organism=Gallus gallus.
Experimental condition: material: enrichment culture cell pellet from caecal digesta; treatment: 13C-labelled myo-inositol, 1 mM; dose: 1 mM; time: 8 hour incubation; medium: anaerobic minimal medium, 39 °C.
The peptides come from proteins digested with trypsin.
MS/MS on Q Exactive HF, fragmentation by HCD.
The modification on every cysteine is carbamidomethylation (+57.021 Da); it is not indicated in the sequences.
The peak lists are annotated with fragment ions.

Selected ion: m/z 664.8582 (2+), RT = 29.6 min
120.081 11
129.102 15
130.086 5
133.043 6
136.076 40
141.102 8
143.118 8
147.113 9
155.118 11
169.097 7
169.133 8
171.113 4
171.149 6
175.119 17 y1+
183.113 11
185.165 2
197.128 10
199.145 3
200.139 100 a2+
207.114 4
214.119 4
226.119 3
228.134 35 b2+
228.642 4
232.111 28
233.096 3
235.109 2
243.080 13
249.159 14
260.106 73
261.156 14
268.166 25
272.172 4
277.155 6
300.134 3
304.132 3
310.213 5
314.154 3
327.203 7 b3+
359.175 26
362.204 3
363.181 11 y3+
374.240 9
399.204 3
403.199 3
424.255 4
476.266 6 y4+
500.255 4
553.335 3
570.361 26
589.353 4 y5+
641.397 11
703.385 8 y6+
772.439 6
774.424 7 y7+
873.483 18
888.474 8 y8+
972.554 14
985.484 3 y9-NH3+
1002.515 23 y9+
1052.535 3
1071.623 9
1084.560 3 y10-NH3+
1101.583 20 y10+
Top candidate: NIVNNANLIGMR
Chance of being right: 99%
Next best: none close
Mods: none
Precursor mass error: -0.9 ppm
Intensity explained: 33%
Bonds covered: 9 of 11
Precursor neutral mass: 1327.702 Da
Order not shown by the fragments: N1-I2, G10-M11